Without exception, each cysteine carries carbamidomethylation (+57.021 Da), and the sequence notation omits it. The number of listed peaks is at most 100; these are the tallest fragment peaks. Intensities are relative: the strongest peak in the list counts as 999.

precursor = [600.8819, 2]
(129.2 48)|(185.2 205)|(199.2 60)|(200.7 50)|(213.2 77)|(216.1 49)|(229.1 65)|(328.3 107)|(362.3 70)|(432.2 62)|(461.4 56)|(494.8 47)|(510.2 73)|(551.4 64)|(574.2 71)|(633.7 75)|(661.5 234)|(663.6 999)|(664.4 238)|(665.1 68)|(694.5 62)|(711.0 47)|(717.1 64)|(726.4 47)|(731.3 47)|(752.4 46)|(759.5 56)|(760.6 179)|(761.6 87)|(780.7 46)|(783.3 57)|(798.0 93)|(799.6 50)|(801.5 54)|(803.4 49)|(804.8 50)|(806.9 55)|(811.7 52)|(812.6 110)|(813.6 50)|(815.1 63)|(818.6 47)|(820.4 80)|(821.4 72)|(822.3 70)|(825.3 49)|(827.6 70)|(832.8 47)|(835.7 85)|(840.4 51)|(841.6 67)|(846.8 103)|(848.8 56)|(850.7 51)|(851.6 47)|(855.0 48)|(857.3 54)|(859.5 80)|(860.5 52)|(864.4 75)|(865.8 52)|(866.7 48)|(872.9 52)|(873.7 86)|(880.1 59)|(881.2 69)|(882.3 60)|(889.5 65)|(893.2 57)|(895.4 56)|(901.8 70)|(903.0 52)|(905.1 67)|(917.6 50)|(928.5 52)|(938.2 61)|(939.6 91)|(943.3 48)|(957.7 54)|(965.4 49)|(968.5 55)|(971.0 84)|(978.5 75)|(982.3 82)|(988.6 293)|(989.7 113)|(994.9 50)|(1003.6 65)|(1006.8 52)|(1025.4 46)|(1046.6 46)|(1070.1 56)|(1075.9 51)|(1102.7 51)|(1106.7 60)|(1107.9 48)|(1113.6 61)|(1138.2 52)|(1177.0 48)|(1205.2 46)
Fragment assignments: y3 = 362.3, y4 = 461.4, y6 = 661.5, y7 = 760.6, y8 = 873.7, y9 = 988.6, b2 = 213.2, b3 = 328.3, y1-H2O = 129.2, a2 = 185.2, y7 isotope = 761.6, y9 isotope = 989.7
Best match: VLDLVSLVSKK (confidence 99%)
PTMs: none
Share of listed intensity explained: 20%
From protein: Glyceraldehyde-3-phosphate dehydrogenase (gapA, P57384)
Position in protein: 322-332
Measured neutral mass: 1199.749 Da

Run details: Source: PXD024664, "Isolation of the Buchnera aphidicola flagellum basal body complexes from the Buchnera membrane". Material from Buchnera aphidicola str. APS (Acyrthosiphon pisum) was analysed. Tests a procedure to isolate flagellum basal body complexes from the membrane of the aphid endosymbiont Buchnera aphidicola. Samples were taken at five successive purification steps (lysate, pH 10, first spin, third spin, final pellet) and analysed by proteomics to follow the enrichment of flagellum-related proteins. The sample: strain: APS (symbiont of Acyrthosiphon pisum); material: Buchnera cells isolated from pea aphids; host: Acyrthosiphon pisum line LSR1, 4th instar. Enzymatic digestion was performed using trypsin. Acquisition was done on Orbitrap Fusion. Fragment tolerance: 0.5 m/z.